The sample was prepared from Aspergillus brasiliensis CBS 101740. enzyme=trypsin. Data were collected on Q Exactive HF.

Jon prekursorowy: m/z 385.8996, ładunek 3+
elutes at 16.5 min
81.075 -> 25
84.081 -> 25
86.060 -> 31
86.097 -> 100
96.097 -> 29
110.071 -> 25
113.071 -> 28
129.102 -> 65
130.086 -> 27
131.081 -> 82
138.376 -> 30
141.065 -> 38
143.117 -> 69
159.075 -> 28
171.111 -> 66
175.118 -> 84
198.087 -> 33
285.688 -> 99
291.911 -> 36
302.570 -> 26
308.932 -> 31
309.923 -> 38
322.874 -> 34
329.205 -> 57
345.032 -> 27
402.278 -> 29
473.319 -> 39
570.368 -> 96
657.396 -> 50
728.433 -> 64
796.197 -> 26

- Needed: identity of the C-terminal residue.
  Residue: arginine (R).

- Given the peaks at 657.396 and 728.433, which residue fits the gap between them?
  Spacing 71.037 -> alanine (A), residue mass 71.037.

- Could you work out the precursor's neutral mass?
  1154.677 Da, where the mass equals 3 times (m/z − 1.00728).

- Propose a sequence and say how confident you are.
  GTGLVASPAVKR
Confidence: 0.99
Also possible: none close

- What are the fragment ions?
  L/I immonium at 86.10, y5^2 at 285.69, y5 at 570.37, y1 at 175.12, a2 at 131.08, int(GL-28) at 143.12, int(GL) at 171.11, y7 at 728.43, y6^2 at 329.21, y6 at 657.40, y4 at 473.32, b2-18 at 141.07, b3-18 at 198.09, y3 at 402.28, b2 at 159.08, K-17 immonium at 84.08

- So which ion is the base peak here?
  The ion at m/z 86.097 is L/I immonium, corresponding to the immonium ion of leucine or isoleucine.

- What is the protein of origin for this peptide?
  Small ribosomal subunit protein uS5 (ASPBRDRAFT_137768, A0A1L9U4B5), residues 181 to 192.

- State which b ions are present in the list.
  b2.